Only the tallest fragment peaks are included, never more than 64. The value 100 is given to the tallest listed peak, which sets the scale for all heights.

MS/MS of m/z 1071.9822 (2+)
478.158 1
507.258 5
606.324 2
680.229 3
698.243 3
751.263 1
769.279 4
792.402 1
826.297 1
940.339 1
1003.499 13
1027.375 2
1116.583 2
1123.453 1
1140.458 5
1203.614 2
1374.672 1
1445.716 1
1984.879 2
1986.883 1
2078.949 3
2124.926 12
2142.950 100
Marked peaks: 507.258 [y4+], 606.324 [y5+], 792.402 [y6+], 1003.499 [y8+], 1116.583 [y9+], 1203.614 [y10+], 1374.672 [y12+], 1445.716 [y13+], 1984.879 [y18+], 478.158 [b5+], 698.243 [b7+], 769.279 [b8+], 826.297 [b9+], 940.339 [b10+], 1027.375 [b11+], 1140.458 [b12+], 680.229 [b7-H2O+], 751.263 [b8-H2O+], 2142.950 [p+]
Rank 1: ASGM(ox)DGYAGNSLPNWVC(cam)LSK
Conf.: 99%
PTMs: oxidation on M4 and carbamidomethylation on C17
Formula: C91H139N25O31S2
Precursor mass error: -0.5 ppm
Matched intensity: 90%
Residues whose order the peaks leave open: A1-S2, G3-D5, G6-Y7, P13-N14, C17-K20

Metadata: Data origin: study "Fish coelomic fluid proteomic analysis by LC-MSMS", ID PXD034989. The proteins were cleaved with trypsin. MS/MS acquired on timsTOF Pro.